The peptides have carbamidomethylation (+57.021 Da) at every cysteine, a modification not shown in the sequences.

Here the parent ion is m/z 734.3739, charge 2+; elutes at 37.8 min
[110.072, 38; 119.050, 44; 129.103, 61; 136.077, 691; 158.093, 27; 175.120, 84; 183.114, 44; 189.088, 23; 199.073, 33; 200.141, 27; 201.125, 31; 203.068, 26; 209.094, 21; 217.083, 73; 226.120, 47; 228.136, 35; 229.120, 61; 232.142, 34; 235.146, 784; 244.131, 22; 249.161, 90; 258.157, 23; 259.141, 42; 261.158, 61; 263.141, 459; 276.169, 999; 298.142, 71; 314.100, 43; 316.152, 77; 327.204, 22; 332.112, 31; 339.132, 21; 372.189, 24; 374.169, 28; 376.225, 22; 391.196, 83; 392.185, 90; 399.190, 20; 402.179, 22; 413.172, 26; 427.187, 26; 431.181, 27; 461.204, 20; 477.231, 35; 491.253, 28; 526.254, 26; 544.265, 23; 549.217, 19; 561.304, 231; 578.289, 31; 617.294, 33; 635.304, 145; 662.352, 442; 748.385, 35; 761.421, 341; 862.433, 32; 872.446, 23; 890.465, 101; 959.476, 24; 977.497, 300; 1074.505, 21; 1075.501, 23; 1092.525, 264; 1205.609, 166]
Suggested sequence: VYLDSEVTGLDTR
Probability: 99%
Mods: none
Chemical formula: C63H102N16O24
Monoisotopic mass: 1466.7253 Da
Share of listed intensity explained: 85%
Cleavages seen: 10 of 12
Organism: Homo sapiens
Residues the ladder does not order: V1-Y2, G9-L10
Ions assigned: 136.077 is immonium Y, 158.093 is y1-NH3, 175.120 is y1, 183.114 is int. VT-H2O, 189.088 is int. SE-CO, 199.073 is int. SE-H2O, 201.125 is int. VT, 203.068 is int. DS, 217.083 is int. SE, 229.120 is int. LD, 235.146 is a2, 258.157 is y2-H2O, 259.141 is y2-NH3, 263.141 is b2, 276.169 is y2, 298.142 is int. LDS-H2O, 314.100 is int. DSE-H2O, 316.152 is int. LDS, 332.112 is int. DSE, 374.169 is y3-NH3, 376.225 is b3, 391.196 is y3, 392.185 is int. YLD, 431.181 is int. DSEV, 491.253 is b4, 561.304 is y5, 578.289 is b5, 662.352 is y6, 761.421 is y7, 872.446 is y8-H2O, 890.465 is y8, 977.497 is y9, 1074.505 is y10-H2O, 1075.501 is y10-NH3, 1092.525 is y10, 1205.609 is y11

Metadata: Taxon: Homo sapiens. Spectra were acquired by HCD fragmentation.